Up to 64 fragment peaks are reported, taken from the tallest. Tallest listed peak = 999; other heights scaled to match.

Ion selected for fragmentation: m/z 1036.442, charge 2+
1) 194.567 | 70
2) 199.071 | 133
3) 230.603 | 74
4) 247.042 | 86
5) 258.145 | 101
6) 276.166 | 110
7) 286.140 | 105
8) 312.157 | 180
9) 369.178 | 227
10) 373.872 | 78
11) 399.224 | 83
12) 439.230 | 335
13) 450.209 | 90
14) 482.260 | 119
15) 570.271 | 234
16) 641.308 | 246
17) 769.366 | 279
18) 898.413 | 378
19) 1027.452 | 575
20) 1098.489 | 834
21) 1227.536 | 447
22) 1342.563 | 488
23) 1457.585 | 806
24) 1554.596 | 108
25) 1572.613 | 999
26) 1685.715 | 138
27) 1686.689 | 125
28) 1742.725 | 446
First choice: ESLGLDDDEAEEQAMYTR, 99%
Mods: none
Monoisotopic mass: 2070.8688 Da
Taxon: Saccharomyces cerevisiae
Measured neutral mass: 2070.869 Da
Identified fragments:
  199.071 b2-H2O
  258.145 internal-SLG
  276.166 y2
  286.140 internal-GLD
  312.157 b3-H2O
  369.178 b4-H2O
  399.224 internal-LGLD
  439.230 y3
  482.260 b5-H2O
  570.271 y4
  641.308 y5
  769.366 y6
  898.413 y7
  1027.452 y8
  1098.489 y9
  1227.536 y10
  1342.563 y11
  1457.585 y12
  1554.596 y13-H2O
  1572.613 y13
  1742.725 y15

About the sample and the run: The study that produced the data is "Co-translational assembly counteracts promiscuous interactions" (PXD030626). Sample from Saccharomyces cerevisiae. The study asks whether structural motifs in yeast nucleoporins drive co-translational assembly of nuclear pore subcomplexes. Quantitative mass spectrometry of StrepII-tagged Nsp1 pull-downs compared complex composition between Nup57 wild-type and Nup57 mutant strains (alpha-beta domain deletion and CCS1 chimeras with Nup82). Digestion: trypsin. Recorded on Orbitrap Fusion Lumos. Fragments with a clear isotope pattern were recalculated as singly charged ions.